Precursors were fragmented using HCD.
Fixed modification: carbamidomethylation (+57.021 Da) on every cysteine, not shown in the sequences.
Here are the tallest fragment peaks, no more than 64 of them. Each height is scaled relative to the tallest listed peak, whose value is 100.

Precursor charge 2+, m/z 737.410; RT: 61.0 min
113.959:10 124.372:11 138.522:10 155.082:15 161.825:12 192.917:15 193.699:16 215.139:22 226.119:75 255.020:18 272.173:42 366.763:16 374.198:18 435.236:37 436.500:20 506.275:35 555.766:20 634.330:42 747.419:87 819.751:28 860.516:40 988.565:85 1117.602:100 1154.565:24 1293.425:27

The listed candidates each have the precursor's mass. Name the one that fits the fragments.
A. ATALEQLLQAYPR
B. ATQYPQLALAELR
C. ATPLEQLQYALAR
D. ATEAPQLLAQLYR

A, which is ATALEQLLQAYPR. b and y ions that find a matching peak: 7 for A, 0 for B, 0 for C and 0 for D.

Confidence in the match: 99%
Annotation:
272.173 y_2
435.236 y_3
506.275 y_4
634.330 y_5
747.419 y_6
988.565 y_8
1117.602 y_9
155.082 b_2-H2O
226.119 b_3-H2O